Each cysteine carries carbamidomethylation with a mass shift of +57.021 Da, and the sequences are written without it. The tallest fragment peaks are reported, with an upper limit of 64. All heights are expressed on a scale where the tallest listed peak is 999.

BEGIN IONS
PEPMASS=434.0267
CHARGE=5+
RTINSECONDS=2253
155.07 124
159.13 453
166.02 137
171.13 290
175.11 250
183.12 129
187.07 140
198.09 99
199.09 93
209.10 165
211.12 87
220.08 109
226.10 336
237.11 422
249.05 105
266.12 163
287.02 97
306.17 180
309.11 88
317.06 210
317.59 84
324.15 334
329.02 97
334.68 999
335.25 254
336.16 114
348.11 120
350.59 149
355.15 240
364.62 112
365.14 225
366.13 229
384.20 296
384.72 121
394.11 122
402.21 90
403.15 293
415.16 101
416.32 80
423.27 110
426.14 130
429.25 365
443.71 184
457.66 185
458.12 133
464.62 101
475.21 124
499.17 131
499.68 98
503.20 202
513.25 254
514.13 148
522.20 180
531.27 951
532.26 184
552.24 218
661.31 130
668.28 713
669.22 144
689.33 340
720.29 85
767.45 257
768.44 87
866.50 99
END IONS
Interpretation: SVHVEHPQEASVVVHQVER
Probability correct: 0.99
PTMs: none
Elemental formula: C93H148N30O30
Calculated monoisotopic mass: 2165.0978 Da
Error: -0.3 ppm
Explained intensity: 47%
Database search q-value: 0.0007
Fragment matches: {"y1": 175.11, "y3": 403.15, "y4": 531.27, "y5": 668.28, "y5++": 334.68, "y6": 767.45, "y7": 866.50, "b2": 187.07, "b3": 324.15, "b4": 423.27, "b5": 552.24, "b6": 689.33, "b9++": 522.20, "b3-H2O": 306.17, "a2": 159.13, "y4-H2O or b9-H2O++": 513.25, "y4 isotope": 532.26, "y5 isotope": 669.22, "y6 isotope": 768.44}

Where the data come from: Cleaved with trypsin. The data were collected using HCD fragmentation. Expect fragment mass errors of up to 0.5 m/z.